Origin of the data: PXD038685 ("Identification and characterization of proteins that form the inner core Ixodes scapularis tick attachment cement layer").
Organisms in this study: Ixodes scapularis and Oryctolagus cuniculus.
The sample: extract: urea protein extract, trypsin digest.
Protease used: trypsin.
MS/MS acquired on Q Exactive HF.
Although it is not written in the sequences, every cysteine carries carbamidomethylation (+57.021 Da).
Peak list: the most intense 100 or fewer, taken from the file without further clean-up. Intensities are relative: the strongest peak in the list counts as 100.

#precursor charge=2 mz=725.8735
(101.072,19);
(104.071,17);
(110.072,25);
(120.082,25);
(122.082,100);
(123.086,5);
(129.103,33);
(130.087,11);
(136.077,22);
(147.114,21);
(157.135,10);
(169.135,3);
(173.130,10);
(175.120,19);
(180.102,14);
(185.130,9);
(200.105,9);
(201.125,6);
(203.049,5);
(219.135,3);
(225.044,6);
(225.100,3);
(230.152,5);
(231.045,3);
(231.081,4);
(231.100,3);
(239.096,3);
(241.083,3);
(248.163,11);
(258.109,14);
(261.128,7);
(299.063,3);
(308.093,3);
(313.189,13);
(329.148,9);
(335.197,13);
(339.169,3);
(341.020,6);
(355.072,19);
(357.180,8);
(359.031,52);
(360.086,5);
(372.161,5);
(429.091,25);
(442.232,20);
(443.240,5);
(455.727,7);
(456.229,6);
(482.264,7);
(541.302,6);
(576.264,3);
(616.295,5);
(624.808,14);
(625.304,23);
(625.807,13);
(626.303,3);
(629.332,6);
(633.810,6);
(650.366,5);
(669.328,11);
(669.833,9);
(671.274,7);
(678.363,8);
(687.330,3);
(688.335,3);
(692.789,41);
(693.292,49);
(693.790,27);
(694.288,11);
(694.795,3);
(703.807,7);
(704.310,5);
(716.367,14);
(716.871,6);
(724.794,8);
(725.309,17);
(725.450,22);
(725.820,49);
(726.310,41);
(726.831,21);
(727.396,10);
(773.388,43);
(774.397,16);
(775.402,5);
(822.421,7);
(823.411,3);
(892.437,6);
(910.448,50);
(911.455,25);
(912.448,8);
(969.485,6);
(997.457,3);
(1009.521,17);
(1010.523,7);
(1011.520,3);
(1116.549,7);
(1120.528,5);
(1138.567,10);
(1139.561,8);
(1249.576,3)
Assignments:
y8: 910.448
y7: 773.388
y1-H2O: 129.103
immonium H: 110.072
y8 13C: 911.455
immonium F: 120.082
y11-NH3(2+): 625.304
y1: 147.114
b4: 442.232
immonium Q: 101.072
y9: 1009.521
y7 13C: 774.397
y6: 716.367
y11-H2O(2+): 624.808
int(QE): 258.109
b3: 313.189
y3: 335.197
y11-NH3(2+) 13C: 625.807
y12(2+): 669.328
y1-NH3: 130.087
y2: 248.163
a2: 157.135
y10: 1138.567
b2: 185.130
int(AQE): 329.148
y12(2+) 13C: 669.833
int(AQ): 200.105
b6: 678.363
y10 13C: 1139.561
int(QEV): 357.180
y8(2+): 455.727
b8: 822.421
y4: 482.264
y9 13C: 1010.523
b10: 1116.549
b5: 541.302
y8-H2O: 892.437
y5: 629.332
b9: 969.485
y11(2+): 633.810
y8(2+) 13C: 456.229
b4 13C: 443.240
a6: 650.366
y7 13C2: 775.402
y2-H2O: 230.152
y11-NH3(2+) 13C2: 626.303
int(QEV-H2O): 339.169
y9 13C2: 1011.520
Best candidate: LAQEVHGSFFSTK
Reliability: 0.99
Formula: C66H99N17O20
Theoretical neutral mass: 1449.7252 Da
Precursor mass error: +5.0 ppm
Explained intensity: 46%
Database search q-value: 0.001